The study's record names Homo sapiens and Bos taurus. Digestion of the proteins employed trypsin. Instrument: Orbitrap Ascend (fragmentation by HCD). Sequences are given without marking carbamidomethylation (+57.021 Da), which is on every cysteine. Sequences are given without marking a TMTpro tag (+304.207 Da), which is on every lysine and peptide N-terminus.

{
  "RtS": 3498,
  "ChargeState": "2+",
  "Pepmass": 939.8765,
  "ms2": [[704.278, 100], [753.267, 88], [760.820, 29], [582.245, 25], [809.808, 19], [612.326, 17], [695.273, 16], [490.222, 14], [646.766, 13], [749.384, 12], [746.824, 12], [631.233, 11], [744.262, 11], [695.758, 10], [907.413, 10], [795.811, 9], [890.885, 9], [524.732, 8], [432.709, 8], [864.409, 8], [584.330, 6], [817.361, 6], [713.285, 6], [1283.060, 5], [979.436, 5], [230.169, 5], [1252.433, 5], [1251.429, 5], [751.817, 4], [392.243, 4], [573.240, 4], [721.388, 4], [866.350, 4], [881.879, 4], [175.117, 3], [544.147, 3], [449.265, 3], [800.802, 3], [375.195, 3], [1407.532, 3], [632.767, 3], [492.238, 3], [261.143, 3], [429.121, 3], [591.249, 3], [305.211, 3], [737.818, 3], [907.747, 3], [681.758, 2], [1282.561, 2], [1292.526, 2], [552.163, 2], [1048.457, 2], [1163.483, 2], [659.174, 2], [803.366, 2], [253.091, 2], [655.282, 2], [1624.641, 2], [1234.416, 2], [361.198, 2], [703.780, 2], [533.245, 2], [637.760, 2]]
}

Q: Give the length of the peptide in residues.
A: It contains 13 residues.

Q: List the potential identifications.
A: SGYHDDS[Phospho]DEDLLE [99%]

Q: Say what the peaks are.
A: 704.278 -> b10-H3PO4++; 753.267 -> b10++; 760.820 -> b11-H3PO4++; 582.245 -> b8-H3PO4++; 809.808 -> b11++; 612.326 -> b3+; 695.273 -> y12-H3PO4++; 490.222 -> b6++; 646.766 -> b9-H3PO4++; 749.384 -> b4+; 631.233 -> b8++; 744.262 -> y12++; 695.758 -> b9++; 890.885 -> parent-H3PO4++; 524.732 -> b7-H3PO4++; 864.409 -> b5+; 584.330 -> a3+; 817.361 -> b12-H3PO4++; 979.436 -> b6+; 392.243 -> b1+; 721.388 -> a4+; 866.350 -> b12++; 449.265 -> b2+; 800.802 -> b11-H2O++; 261.143 -> y2+; 305.211 -> intact tag; 1292.526 -> b9-H3PO4+; 1048.457 -> b7-H3PO4+; 1163.483 -> b8-H3PO4+; 253.091 -> internal HD

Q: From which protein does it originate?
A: Sortilin (SORT1, Q99523, Homo sapiens), residues 819 to 831 (shared; other genes: 1).

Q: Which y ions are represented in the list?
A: y2 and y12.

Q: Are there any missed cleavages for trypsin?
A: Missed cleavages: none.

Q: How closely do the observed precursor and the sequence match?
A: The expected m/z is 939.8837, making the error -7.7 ppm.